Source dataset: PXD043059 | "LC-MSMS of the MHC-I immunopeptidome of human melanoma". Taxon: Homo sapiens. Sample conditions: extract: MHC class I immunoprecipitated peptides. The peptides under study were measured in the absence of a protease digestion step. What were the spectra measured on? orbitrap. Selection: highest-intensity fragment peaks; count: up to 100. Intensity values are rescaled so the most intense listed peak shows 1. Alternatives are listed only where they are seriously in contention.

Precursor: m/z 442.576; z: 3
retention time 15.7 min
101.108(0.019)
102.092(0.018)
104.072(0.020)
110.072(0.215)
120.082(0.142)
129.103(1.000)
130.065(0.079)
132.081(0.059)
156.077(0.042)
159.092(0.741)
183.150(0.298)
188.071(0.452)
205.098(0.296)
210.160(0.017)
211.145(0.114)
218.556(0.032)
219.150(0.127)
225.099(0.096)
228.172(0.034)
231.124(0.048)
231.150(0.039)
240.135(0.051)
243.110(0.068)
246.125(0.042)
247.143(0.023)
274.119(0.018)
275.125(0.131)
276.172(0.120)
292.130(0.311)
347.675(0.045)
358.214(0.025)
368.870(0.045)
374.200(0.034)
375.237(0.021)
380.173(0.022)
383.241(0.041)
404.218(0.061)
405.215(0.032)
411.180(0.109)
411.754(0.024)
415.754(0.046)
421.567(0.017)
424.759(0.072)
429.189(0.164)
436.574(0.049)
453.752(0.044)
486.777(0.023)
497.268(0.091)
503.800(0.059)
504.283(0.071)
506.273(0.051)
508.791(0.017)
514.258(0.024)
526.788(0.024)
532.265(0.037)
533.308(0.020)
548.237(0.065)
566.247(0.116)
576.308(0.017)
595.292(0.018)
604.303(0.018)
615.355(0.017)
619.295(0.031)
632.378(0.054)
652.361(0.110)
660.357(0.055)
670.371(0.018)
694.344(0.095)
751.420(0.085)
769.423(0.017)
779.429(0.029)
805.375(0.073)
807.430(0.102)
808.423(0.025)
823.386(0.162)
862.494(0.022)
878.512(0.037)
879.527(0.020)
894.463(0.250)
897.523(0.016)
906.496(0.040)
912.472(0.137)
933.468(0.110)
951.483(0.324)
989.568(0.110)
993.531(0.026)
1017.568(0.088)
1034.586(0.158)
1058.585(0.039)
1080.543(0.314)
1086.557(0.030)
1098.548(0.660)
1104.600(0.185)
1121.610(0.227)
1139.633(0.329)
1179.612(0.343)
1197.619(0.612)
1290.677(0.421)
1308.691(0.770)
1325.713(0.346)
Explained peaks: 101.108 (a1) | 110.072 (immonium H) | 120.082 (immonium F) | 159.092 (immonium W) | 205.098 (y1) | 210.160 (b2-18) | 211.145 (b2-17) | 219.150 (int. VF-28) | 225.099 (int. HS) | 228.172 (b2) | 247.143 (int. VF) | 274.119 (y2-18) | 275.125 (int. HH) | 276.172 (int. FK) | 292.130 (y2) | 347.675 (y5^2) | 358.214 (b3-17) | 375.237 (b3) | 405.215 (int. FKE) | 411.180 (y3-18) | 429.189 (y3) | 436.574 (precursor-18^3) | 504.283 (int. VFKE) | 508.791 (b8-18^2) | 532.265 (int. EKHH) | 533.308 (int. FKEK) | 548.237 (y4-18) | 566.247 (y4) | 615.355 (b5-17) | 632.378 (b5) | 694.344 (y5) | 805.375 (y6-18) | 823.386 (y6) | 879.527 (b7-18) | 897.523 (b7) | 933.468 (y7-18) | 951.483 (y7) | 1017.568 (b8-17) | 1034.586 (b8) | 1080.543 (y8-18) | 1098.548 (y8) | 1104.600 (b9-17) | 1179.612 (y9-18) | 1197.619 (y9) | 1325.713 (precursor)
Assignment: KVFKEKHHSW
Assignment confidence: high, 99%
PTMs: none
Elemental formula: C63H92N18O14
Cleavages seen: 9 of 9
Organism: Homo sapiens